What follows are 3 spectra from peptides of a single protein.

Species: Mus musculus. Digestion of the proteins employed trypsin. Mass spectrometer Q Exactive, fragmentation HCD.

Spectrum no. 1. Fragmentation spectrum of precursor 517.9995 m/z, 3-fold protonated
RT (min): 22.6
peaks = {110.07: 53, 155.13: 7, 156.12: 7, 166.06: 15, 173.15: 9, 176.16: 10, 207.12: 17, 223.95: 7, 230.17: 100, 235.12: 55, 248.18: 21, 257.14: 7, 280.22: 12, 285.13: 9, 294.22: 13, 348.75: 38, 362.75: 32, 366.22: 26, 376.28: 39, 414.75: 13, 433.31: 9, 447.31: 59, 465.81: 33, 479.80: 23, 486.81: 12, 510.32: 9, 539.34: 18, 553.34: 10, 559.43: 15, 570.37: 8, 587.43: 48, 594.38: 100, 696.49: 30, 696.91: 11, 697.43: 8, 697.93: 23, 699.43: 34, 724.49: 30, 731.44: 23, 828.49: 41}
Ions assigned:
376.28	y1
447.31	y2
594.38	y3
731.44	y4
366.22	y4^2+
828.49	y5
414.75	y5^2+
587.43	b1
294.22	b1^2+
724.49	b2
362.75	b2^2+
479.80	b4^2+
553.34	b5^2+
559.43	a1
696.49	a2
207.12	int HP-CO
235.12	int HP
257.14	int HF-CO
285.13	int HF
110.07	imm H
230.17	intact tag
Sequence: [TMT6plex]-K[TMT6plex]HPHFAK[TMT6plex]
Confidence: 90%

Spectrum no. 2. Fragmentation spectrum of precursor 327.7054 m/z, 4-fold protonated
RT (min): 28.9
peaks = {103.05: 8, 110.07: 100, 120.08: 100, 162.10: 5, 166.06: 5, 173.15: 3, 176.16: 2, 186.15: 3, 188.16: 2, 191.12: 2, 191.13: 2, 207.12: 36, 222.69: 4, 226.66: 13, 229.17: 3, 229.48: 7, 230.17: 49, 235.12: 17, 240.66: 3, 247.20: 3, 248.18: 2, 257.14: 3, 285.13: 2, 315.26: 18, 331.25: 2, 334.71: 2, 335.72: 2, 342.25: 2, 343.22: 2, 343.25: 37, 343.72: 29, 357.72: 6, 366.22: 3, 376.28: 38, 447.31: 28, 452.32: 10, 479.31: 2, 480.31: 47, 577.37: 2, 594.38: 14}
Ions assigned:
376.28	y1
447.31	y2
594.38	y3
366.22	y4^2+
343.25	b1
480.31	b2
240.66	b2^2+
577.37	b3
357.72	b4^2+
315.26	a1
452.32	a2
207.12	int HP-CO
235.12	int HP
257.14	int HF-CO
285.13	int HF
110.07	imm H
120.08	imm F
230.17	intact tag
Sequence: [TMT6plex]-LHPHFAK[TMT6plex]
Confidence: 99%

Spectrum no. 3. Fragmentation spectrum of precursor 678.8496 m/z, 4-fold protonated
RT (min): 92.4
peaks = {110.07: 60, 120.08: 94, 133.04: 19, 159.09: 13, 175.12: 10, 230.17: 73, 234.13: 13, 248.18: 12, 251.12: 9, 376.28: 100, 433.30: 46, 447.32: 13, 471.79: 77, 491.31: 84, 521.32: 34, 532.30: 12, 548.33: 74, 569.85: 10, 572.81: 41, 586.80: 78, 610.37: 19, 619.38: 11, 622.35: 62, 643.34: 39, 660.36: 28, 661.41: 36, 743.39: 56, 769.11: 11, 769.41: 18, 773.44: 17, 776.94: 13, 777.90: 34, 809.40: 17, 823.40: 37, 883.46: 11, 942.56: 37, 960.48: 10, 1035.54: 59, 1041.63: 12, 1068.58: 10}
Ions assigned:
376.28	y1
491.31	y2
622.35	y3
769.41	y4
883.46	y5
809.40	y19^3+
532.30	b4
660.36	b5
773.44	b6
1035.54	b8
586.80	b9^2+
643.34	b10^2+
743.39	b12^2+
823.40	b13^2+
110.07	imm H
120.08	imm F
133.04	imm C(cam)
230.17	intact tag
Sequence: [TMT6plex]-GSGTQLFDHIAEC[Carbamidomethyl]LANFMDK[TMT6plex]
Confidence: 90%

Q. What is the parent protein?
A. Hexokinase-2 (Hk2, O08528).

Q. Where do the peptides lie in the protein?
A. GSGTQLFDHIAECLANFMDK (121-140), KHPHFAK (419-425), LHPHFAK (867-873).

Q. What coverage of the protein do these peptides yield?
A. 34 of 917 residues (4%).